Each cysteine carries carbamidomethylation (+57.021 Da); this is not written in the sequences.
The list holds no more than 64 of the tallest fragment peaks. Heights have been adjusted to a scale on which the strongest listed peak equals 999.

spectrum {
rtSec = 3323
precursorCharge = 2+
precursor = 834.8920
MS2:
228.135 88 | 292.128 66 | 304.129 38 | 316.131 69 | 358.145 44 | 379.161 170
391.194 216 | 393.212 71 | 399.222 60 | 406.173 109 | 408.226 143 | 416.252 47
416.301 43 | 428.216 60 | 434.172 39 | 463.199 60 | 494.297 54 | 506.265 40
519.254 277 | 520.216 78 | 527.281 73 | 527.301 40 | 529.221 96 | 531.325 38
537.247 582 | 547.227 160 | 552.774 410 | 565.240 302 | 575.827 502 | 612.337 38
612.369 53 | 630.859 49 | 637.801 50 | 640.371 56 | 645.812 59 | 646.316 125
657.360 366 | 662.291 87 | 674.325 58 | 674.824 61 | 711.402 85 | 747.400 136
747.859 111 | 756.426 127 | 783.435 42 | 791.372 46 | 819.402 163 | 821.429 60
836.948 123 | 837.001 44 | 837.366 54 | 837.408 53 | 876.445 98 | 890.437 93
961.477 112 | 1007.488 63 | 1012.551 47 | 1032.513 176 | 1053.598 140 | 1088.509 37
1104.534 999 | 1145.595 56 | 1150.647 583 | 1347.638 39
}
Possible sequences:
- SSFGWPMETDDLKR: almost certain
Chemical formula: C73H109N19O24S
Precursor mass error: +4.8 ppm
Cleavages seen: 10 of 13
Precursor neutral mass: 1667.769 Da
Peptide ends: one end was not made by the enzyme
Residues the ladder does not order: T9-D10, L12-R14
Annotated peaks:
292.128  SFG internal
304.129  b3-H2O
358.145  PME internal
379.161  b4
416.301  y3
531.325  y4
537.247  a5
547.227  b5-H2O
552.774  y9++
565.240  b5
645.812  y10++
662.291  b6
674.325  y11++
674.824  y11++ iso1
747.400  y6
747.859  y12++
791.372  y13++
876.445  y7
1007.488  y8
1104.534  y9
1347.638  y11

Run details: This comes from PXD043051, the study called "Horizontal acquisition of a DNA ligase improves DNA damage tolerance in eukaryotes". Sample origin: Adineta vaga. Sample details: material: whole animal soluble protein extract. Protein cleavage by trypsin. Analysis was carried out on timsTOF Pro.